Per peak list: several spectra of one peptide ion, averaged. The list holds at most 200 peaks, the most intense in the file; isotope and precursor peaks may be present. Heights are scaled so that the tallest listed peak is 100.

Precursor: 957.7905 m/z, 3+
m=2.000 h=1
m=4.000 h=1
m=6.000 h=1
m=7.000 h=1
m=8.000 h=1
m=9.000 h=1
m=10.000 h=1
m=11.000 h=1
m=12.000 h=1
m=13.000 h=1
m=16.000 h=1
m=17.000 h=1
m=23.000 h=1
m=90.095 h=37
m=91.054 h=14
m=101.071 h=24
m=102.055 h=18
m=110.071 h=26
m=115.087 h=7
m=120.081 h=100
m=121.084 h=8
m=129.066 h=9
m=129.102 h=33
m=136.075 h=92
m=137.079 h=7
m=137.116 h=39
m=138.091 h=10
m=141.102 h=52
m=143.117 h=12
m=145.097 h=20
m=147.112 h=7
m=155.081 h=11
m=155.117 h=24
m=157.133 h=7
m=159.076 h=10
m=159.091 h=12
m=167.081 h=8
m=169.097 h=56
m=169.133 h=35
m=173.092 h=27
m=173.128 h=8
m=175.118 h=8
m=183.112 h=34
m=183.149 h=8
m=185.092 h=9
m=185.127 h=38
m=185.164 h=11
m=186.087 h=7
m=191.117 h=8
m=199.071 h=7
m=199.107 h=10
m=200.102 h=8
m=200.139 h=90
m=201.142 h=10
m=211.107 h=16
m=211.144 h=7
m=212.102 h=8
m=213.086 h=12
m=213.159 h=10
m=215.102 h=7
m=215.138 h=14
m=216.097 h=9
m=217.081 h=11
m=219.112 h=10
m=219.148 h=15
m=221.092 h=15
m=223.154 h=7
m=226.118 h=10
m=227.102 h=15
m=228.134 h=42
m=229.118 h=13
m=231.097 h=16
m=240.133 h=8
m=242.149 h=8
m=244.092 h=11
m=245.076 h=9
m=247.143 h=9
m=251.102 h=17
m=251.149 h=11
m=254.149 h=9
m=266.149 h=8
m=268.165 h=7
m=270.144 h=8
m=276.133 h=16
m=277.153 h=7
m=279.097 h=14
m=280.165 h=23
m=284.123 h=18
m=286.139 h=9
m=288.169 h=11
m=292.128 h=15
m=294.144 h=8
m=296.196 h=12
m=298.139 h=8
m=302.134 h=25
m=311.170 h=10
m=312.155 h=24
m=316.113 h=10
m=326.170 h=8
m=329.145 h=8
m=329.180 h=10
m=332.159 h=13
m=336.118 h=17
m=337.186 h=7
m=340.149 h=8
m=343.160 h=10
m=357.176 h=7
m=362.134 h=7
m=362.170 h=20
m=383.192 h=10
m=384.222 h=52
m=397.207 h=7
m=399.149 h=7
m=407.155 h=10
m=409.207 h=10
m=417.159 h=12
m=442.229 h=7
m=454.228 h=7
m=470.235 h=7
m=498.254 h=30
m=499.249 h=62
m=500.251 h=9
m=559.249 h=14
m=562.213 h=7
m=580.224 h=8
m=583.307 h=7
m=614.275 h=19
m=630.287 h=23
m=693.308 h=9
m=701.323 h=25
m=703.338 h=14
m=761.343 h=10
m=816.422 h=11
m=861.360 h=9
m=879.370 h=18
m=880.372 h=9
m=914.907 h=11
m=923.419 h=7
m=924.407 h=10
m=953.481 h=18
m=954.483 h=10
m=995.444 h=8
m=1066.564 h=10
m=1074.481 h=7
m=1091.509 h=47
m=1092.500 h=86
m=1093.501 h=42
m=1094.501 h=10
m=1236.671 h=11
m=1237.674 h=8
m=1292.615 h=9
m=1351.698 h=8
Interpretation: TAEDYLGEPVTEAVITVPAYFN[Deamidated]DAQR[Deamidated] (doubtful, 35%); alternatively TAEDYLGEPVTEAVITVPAYFNDAQ[Deamidated]R[Deamidated] (doubtful, 20%)
The site of the modification is ambiguous.
Peak labels (best match): b2 at 173.092, b3 at 302.134, b4 at 417.159, b5 at 580.224, b6 at 693.308, b8 at 879.370, y1-NH3 at 159.076, b2-H2O at 155.081, b3-H2O at 284.123, b4-H2O at 399.149, b5-H2O at 562.213, b8-H2O at 861.360, a2 at 145.097, imm. Q at 101.071, imm. E at 102.055, imm. F at 120.081, imm. Y at 136.075, imm. F iso1 at 121.084, imm. Y iso1 at 137.079, b8 iso1 at 880.372

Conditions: The sample under study is from Escherichia coli. The method of fragmentation was HCD.